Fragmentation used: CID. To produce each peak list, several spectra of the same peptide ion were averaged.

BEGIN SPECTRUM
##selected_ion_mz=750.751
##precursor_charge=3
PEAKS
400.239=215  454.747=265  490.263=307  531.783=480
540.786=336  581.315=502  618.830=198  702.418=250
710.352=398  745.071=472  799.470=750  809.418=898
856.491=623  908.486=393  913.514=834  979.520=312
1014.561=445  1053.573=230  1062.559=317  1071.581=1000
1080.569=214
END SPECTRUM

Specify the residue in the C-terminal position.
Residue: arginine (R).

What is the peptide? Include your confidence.
HPFAVTGVVATVGTGGPPFVALR 99%

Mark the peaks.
{"702.418": "y6", "799.470": "y7", "400.239": "y7^2+", "856.491": "y8", "913.514": "y9", "1014.561": "y10", "1071.581": "y11", "710.352": "b7", "809.418": "b8", "908.486": "b9", "454.747": "b9^2+", "979.520": "b10", "490.263": "b10^2+", "1080.569": "b11", "540.786": "b11^2+", "618.830": "b13^2+", "1053.573": "y11-H2O", "1062.559": "b11-H2O", "531.783": "b11-H2O^2+", "581.315": "b12-H2O^2+", "745.071": "p-NH3^3+"}

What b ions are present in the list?
b7, b8, b9, b10, b11 and b13.